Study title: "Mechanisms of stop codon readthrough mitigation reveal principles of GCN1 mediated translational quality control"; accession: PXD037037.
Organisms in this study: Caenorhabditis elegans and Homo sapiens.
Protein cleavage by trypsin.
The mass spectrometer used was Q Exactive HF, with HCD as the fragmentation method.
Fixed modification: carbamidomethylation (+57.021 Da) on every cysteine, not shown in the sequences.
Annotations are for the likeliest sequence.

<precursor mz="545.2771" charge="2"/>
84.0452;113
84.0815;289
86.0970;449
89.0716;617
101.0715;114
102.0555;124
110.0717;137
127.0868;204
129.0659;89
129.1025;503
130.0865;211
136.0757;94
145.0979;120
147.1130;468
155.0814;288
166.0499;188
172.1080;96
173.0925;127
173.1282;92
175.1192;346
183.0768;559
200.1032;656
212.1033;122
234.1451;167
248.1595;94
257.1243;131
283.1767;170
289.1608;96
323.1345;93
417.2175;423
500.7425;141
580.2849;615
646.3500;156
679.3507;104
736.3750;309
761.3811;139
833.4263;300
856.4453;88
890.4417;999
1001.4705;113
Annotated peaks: 175.1192 (y1 +R); 289.1608 (y2 +N); 417.2175 (y3 +Q); 580.2849 (y4 +Y); 679.3507 (y5 +V); 736.3750 (y6 +G); 833.4263 (y7 +P); 890.4417 (y8 +G); 200.1032 (b2 +AQ); 257.1243 (b3 +G); 1001.4705 (y9-17); 183.0768 (b2-17); 172.1080 (a2); 127.0868 (int. GP-28); 155.0814 (int. GP); 212.1033 (int. GPG); 84.0452 (imm(Q-17)); 101.0715 (imm(Q)); 136.0757 (imm(Y))
Rank 1: AQGPGVYQNR (confidence 99%)
Modifications: none | Mass error: +3.1 ppm | Bonds covered: 8 of 9 | Neutral mass: 1088.540 Da | Peptide ends: one end was not made by the enzyme | Residues whose order the peaks leave open: A1-Q2